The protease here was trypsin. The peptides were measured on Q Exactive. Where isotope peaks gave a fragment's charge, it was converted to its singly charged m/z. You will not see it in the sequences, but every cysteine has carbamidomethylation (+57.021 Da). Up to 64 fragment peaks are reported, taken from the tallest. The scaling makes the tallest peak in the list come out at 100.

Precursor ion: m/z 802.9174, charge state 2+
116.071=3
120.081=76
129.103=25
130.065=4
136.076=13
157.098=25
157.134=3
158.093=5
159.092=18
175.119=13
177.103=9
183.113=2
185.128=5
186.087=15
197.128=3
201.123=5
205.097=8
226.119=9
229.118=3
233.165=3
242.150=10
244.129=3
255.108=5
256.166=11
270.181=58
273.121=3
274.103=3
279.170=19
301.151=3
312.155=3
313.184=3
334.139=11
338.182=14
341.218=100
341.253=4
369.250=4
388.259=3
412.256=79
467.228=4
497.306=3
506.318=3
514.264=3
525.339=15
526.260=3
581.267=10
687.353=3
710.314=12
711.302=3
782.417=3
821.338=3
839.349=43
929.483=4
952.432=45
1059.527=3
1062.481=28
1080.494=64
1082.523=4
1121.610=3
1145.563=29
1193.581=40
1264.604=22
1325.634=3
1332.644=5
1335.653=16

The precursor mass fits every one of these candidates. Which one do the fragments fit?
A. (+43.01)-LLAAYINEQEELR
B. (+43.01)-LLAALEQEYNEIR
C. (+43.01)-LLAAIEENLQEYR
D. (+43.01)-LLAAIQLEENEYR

D. The matched b and y ions number 9 for A, 10 for B, 12 for C and 15 for D.

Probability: 0.90
Annotated peaks: a1 (129.103); Imm-Y (136.076); b1 (157.098); int LA-CO (157.134); y1-NH3 (158.093); y1 (175.119); int LA (185.128); int IQ (242.150); int LAA (256.166); b2 (270.181); int AIQ (313.184); y2 (338.182); b3 (341.218); int LAAI (369.250); b4 (412.256); y3 (467.228); b5 (525.339); y4 (581.267); y5 (710.314); y6-H2O (821.338); y6 (839.349); y7 (952.432); y8-H2O (1062.481); y8 (1080.494); y9 (1193.581); y11 (1335.653)